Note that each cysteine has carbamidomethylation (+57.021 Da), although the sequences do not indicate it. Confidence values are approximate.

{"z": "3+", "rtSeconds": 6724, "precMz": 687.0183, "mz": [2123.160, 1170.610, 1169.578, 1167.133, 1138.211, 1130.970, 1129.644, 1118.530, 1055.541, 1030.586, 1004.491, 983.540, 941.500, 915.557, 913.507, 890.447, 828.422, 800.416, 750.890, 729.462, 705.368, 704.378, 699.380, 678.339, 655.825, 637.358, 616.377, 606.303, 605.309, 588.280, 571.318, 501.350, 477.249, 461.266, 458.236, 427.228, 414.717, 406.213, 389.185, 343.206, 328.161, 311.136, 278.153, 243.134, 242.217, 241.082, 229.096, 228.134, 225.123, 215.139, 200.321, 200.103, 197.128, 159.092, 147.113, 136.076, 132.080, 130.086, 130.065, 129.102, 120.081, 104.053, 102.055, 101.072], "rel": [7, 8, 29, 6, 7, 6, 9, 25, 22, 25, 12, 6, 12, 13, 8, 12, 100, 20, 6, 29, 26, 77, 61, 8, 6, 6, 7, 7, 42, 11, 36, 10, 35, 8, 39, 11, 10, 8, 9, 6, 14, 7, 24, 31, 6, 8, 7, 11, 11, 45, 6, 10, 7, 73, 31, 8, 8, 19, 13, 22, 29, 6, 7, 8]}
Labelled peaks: 147.113 y(1), 278.153 y(2), 406.213 y(3), 477.249 y(4), 605.309 y(5), 704.378 y(6), 890.447 y(7), 1004.491 y(8), 1118.530 y(9), 343.206 b(3), 458.236 b(4), 571.318 b(5), 699.380 b(6), 828.422 b(7), 414.717 b(7)²⁺, 941.500 b(8), 1055.541 b(9), 1169.578 b(10), 678.339 b(11)²⁺, 129.102 y(1)-H2O, 130.086 y(1)-NH3, 389.185 y(3)-NH3, 588.280 y(5)-NH3, 913.507 a(8), 200.103 int(QA), 215.139 int(EI-CO), 225.123 int(EI-H2O), 228.134 int(IN), 243.134 int(EI), 328.161 int(QAQ), 427.228 int(VQAQ), 101.072 immonium Q, 102.055 immonium E, 104.053 immonium M, 159.092 immonium W
Putative peptide: SRVDLQEINNWVQAQMK (confidence 99%)
Mods: none
Molecular formula: C88H143N27O28S
Theoretical neutral mass: 2058.0317 Da
Bonds covered: 14 of 16
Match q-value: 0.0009
Protein match: Pigment epithelium-derived factor (SERPINF1, Q95121)
Position in protein: 171-187

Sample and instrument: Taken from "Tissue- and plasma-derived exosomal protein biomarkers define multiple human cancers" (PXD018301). Organisms in this study: Homo sapiens and Mus musculus. Experimental condition: material: exosomes from cell culture supernatant; extract: sequential ultracentrifugation, tryptic digest. Digestion was done with trypsin. Fragmentation technique: HCD.